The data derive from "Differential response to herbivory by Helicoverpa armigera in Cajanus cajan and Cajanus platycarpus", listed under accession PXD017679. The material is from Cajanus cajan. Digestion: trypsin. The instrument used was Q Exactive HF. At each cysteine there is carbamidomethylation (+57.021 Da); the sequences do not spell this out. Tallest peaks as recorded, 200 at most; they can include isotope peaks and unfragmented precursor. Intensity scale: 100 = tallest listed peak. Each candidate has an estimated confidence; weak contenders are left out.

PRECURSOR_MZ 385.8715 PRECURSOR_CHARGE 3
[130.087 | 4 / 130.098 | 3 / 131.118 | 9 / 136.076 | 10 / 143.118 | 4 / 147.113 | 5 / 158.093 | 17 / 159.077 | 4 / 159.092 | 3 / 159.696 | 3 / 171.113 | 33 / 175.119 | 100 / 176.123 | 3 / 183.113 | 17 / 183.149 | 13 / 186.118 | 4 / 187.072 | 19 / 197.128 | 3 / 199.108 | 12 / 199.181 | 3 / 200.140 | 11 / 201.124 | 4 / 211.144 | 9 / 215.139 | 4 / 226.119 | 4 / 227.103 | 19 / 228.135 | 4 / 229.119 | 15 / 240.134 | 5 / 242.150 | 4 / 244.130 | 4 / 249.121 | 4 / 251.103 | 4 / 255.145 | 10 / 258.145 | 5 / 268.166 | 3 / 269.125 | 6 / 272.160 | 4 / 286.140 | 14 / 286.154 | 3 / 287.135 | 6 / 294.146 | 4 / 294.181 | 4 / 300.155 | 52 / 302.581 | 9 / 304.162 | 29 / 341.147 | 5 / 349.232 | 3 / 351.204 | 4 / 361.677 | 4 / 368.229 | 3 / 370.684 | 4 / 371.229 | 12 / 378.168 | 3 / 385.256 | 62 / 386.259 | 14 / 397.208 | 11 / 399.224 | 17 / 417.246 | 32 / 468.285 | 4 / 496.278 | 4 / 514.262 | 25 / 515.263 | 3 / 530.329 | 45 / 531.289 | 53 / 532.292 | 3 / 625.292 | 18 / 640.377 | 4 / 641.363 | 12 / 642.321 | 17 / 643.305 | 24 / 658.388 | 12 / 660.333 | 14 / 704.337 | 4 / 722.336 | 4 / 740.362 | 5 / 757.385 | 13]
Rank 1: LGEVPENLER
Confidence: firm
Modifications: none
Formula: C49H82N14O18
Monoisotopic mass: 1154.5932 Da
Explained intensity: 63%
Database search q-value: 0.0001
From protein: Chlorophyll a-b binding protein, chloroplastic (KK1_011501, A0A151TDY2)
Precursor neutral mass: 1154.593 Da
Residues whose order the peaks leave open: L1-G2
Peak assignments: y1 +R at 175.119, y2 +E at 304.162, y3 +L at 417.246, y4 +N at 531.289, y5 +E at 660.333, y6 +P at 757.385, b2 +LG at 171.113, b3 +E at 300.155, b4 +V at 399.224, b5 +P at 496.278, y1-NH3 at 158.093, y2-H2O at 286.154, y2-NH3 at 287.135, y4-NH3 at 514.262, y5-H2O at 642.321, y5-NH3 at 643.305, y6-NH3 at 740.362, y6-NH3 2+ at 370.684, b7-NH3 at 722.336, a2 at 143.118, a3 at 272.160, a4 at 371.229, a5 at 468.285, internal GE-CO at 159.077, internal GE at 187.072, internal VP at 197.128, internal PE-CO at 199.108, internal NL-CO at 200.140, internal EV-CO at 201.124, internal PE at 227.103, internal NL at 228.135, internal EV at 229.119, internal GEV at 286.140, internal PEN at 341.147, y1 isotope at 176.123, y4-NH3 isotope at 515.263, y4 isotope at 532.292